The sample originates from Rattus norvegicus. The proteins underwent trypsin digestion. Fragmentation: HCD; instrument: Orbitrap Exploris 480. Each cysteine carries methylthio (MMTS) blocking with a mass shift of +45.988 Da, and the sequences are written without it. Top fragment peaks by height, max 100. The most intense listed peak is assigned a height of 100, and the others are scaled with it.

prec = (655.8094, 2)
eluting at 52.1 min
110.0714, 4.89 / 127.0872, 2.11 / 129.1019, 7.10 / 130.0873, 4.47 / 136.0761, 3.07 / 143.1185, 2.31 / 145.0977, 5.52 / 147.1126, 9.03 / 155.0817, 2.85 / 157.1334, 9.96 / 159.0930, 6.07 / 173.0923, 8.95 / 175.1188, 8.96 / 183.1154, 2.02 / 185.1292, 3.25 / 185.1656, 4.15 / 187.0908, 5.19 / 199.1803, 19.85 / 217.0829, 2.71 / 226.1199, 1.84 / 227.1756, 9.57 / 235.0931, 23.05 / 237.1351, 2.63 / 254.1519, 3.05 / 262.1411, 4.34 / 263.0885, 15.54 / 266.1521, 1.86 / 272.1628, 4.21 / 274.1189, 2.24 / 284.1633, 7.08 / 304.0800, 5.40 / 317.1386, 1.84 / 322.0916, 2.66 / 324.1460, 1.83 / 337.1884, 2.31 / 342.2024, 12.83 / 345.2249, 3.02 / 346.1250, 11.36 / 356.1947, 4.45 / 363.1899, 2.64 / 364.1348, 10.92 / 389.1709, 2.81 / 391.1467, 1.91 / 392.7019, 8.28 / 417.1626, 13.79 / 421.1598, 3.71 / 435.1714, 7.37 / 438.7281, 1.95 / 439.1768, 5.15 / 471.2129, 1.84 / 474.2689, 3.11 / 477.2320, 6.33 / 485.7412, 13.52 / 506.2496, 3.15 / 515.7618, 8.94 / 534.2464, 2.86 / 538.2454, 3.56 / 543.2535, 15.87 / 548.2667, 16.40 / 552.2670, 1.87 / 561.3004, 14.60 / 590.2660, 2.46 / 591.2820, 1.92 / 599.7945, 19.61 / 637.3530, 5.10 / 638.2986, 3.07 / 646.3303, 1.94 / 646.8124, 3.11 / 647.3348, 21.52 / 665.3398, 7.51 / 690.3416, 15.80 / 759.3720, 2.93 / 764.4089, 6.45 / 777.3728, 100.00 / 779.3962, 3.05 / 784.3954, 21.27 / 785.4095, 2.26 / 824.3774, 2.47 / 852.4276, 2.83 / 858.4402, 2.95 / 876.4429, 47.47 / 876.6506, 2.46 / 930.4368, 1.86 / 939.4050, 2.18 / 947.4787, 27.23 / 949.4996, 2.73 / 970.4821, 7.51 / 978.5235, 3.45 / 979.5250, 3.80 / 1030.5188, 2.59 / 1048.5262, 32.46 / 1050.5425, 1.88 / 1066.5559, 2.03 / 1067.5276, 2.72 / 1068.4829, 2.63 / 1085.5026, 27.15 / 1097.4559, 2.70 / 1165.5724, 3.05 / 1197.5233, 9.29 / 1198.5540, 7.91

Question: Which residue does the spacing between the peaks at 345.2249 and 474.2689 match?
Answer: Spacing 129.0440 -> glutamate (E), residue mass 129.0426.

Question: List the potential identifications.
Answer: LCTAVSESEVAR
Match probability: 0.99
Close rivals: -

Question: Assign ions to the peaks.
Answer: 777.3728 is y7, 876.4429 is y8, 1048.5262 is y10, 947.4787 is y9, 235.0931 is a2, 690.3416 is y6, 263.0885 is b2, 561.3004 is y5, 417.1626 is b4-H2O, 346.1250 is b3-H2O, 364.1348 is b3, 1197.5233 is y11, 175.1188 is y1, 173.0923 is internal-TA, 515.7618 is y10-H2O 2+, 435.1714 is b4, 145.0977 is internal-TA-CO, 304.0800 is internal-CTA-H2O, 272.1628 is internal-TAV, 421.1598 is internal-CTAV, 506.2496 is a5, 474.2689 is y4, 254.1519 is internal-TAV-H2O, 345.2249 is y3, 534.2464 is b5, 155.0817 is internal-TA-H2O, 217.0829 is internal-SE, 322.0916 is internal-CTA, 1030.5188 is y10-H2O, 590.2660 is y11-H2O 2+, 438.7281 is y8 2+

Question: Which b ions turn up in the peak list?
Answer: b2, b3, b4 and b5.

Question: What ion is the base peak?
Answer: At m/z 777.3728: y7, corresponding to the last 7 residues (SESEVAR), charge 1+.

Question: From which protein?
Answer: Mitochondrial-processing peptidase subunit beta (Pmpcb, Q03346), residues 388 to 399.

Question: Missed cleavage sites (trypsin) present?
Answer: The peptide contains none.